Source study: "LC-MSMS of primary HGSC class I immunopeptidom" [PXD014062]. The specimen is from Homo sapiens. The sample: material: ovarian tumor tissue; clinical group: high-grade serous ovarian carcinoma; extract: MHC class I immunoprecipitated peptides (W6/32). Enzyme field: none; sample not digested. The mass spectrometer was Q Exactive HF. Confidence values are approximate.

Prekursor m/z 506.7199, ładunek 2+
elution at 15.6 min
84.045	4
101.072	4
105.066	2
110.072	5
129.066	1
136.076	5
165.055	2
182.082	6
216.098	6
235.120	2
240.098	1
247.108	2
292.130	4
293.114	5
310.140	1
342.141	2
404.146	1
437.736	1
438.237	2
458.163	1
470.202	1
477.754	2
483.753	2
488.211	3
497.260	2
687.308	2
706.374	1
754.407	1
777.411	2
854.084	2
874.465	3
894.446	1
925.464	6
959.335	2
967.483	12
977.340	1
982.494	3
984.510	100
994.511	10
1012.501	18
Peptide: SQQGSSQQY
Confidence: 0.90
Modifications: none | Chemical formula: C40H61N13O18 | Mass error: -0.5 ppm | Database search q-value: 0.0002 | From protein: Calcium-responsive transactivator (SS18L1, O75177) | Protein positions: 238-246
Assigned peaks: 216.098: b2 | 182.082: y1 | 293.114: y2-NH3 | 136.076: immonium Y | 101.072: immonium Q | 84.045: immonium Q-NH3 | 292.130: y2-H2O | 488.211: b5 | 310.140: y2 | 470.202: b5-H2O